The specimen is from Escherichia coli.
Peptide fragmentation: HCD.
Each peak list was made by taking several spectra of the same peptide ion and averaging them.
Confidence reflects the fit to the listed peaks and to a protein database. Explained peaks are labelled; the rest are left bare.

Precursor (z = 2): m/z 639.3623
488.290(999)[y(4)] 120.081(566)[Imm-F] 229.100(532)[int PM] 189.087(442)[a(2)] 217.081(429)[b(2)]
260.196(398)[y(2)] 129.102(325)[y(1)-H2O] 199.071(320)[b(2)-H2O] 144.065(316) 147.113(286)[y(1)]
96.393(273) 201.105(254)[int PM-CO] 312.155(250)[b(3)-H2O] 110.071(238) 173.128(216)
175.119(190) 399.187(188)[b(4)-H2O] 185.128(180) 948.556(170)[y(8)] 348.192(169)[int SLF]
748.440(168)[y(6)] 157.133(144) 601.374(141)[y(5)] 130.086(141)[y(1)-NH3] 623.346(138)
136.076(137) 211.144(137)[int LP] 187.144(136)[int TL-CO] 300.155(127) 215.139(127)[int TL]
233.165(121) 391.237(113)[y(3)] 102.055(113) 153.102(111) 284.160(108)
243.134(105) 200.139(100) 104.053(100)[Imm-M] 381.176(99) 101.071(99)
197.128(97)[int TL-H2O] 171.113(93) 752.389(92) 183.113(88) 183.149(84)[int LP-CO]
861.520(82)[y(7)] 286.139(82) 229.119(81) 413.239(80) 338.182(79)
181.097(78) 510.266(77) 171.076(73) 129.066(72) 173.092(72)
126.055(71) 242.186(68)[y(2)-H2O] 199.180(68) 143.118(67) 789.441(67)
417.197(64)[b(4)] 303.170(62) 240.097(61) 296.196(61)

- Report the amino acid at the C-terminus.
  K (lysine).

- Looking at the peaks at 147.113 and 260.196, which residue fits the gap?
  The gap amounts to 113.083; the matching residue is leucine or isoleucine (L/I) at residue mass 113.084.

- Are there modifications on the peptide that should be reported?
  No reportable modification.

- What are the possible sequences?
  DTLSLFLPMLK (near certain, 99%)

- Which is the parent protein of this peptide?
  HTH-type transcriptional regulator GadX (gadX, P37639), residues 57 to 67.

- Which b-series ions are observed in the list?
  b2 and b4.

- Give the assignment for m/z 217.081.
  Ion b(2) is the peak at m/z 217.081: the first 2 residues (DT), charge 1+.